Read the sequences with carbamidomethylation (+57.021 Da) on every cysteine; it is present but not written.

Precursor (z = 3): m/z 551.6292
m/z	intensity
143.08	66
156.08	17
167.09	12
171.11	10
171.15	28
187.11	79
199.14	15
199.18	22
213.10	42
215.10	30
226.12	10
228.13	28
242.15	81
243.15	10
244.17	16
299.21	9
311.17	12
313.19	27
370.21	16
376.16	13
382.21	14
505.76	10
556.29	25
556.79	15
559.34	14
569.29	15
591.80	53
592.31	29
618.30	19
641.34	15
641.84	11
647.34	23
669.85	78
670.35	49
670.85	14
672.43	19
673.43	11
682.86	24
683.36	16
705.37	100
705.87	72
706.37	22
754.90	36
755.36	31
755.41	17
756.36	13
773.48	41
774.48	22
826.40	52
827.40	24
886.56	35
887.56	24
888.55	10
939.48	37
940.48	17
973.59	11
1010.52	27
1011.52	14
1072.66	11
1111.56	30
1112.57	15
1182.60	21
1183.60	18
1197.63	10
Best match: unknown
Measured neutral mass: 1651.866 Da

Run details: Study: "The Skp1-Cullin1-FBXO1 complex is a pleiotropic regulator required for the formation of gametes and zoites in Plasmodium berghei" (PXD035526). This one is from Plasmodium berghei anka. Formaldehyde-fixed parasites lysed in RIPA, anti-HA magnetic bead immunoprecipitation, on-bead urea reduction/alkylation and trypsin digestion, C18 desalting; nanoLC-ESI-MS/MS DDA on Q Exactive Plus or Orbitrap Fusion Lumos, 90 min C18 gradient. Sample conditions: strain: ANKA; extract: anti-HA co-immunoprecipitation. The fragment scans are low resolution (about ±0.5 m/z).